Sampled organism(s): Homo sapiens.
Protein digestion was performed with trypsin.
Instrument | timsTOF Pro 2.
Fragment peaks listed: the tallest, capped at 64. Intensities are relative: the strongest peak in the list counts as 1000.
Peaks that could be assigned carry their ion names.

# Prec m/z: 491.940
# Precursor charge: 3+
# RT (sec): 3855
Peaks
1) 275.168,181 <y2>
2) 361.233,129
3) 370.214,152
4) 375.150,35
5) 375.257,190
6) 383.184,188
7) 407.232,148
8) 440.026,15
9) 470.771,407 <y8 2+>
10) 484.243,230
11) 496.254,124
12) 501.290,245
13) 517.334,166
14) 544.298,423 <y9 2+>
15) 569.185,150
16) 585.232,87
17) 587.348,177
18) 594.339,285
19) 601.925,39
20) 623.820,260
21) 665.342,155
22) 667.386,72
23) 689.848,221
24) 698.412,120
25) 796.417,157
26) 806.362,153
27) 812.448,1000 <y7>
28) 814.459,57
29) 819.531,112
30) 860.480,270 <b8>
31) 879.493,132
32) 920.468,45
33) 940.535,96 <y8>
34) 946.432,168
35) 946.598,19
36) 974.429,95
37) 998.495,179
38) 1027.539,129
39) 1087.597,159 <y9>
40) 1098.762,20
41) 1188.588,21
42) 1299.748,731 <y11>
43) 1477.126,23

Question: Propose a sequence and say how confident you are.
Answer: SSLVFKPTLPEQK (90%)

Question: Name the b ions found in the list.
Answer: b8.